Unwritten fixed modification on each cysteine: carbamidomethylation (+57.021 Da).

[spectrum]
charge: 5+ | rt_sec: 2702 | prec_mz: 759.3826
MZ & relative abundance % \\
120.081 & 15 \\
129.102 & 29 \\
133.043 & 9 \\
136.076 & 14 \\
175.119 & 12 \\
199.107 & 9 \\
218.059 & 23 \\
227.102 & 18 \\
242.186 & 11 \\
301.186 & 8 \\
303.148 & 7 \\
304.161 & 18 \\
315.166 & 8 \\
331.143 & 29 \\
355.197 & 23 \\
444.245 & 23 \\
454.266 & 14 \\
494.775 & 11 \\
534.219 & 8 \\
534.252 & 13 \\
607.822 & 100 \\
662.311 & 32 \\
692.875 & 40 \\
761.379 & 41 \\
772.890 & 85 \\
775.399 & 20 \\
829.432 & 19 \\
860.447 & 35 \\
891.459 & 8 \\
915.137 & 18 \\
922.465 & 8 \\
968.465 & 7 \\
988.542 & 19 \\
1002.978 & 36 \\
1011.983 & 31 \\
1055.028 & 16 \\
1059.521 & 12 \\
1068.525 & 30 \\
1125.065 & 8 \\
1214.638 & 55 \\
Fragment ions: 175.119 = y1+ +R; 304.161 = y2+ +E; 534.252 = y4+ +TE; 662.311 = y5+ +Q; 761.379 = y6+ +V; 860.447 = y7+ +V; 988.542 = y8+ +K; 494.775 = y8++; 1214.638 = y10+ +PE; 607.822 = y10++; 692.875 = y12++ +GL; 772.890 = y13++ +C; 829.432 = y14++ +I; 242.186 = b2+ +LK; 444.245 = b4+ +SD; 775.399 = b7+ +PYA; 922.465 = b8+ +F; 968.465 = b17++; 1011.983 = b18++ +S; 1068.525 = b19++ +L; 1125.065 = b20++ +I; 1002.978 = b18-H2O++; 1059.521 = b19-H2O++; 199.107 = internal-PE-CO; 218.059 = internal-CG; 227.102 = internal-PE; 331.143 = internal-AQM; 355.197 = internal-PEK; 454.266 = internal-PEKV; 120.081 = imm. F; 133.043 = imm. C(cam); 136.076 = imm. Y
Ranking:
#1 LKSDPYAFEAQMRPETASLICGLPEKVVQTEER | 99%
Monoisotopic mass: 3791.8862 Da | Bond coverage: 17 of 32 | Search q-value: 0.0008 | Taxon: Escherichia coli | Precursor neutral mass: 3791.877 Da | Order not fixed by the main ion series: L1-K2, S3-D4, P5-A7, E9-A17, G22-L23, P24-E25, T30-E31

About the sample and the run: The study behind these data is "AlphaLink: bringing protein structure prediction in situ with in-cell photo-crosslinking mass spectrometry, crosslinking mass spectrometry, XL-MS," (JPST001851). The sample comes from Escherichia coli. Conditions of this sample: run type: fraction series; strain: K12; material: cells; treatment: photo-leucine labelling and in-cell UV crosslinking; dose: 0.75 mM photo-leucine; time: 22 h growth; medium: M9 minimal medium with 0.2% glucose; extract: membrane fraction, crosslinked peptides enriched by SCX and SEC; fraction: SCX20_SEC6. Protease for the digest: trypsin. Measurements were performed with Orbitrap Fusion Lumos as the instrument.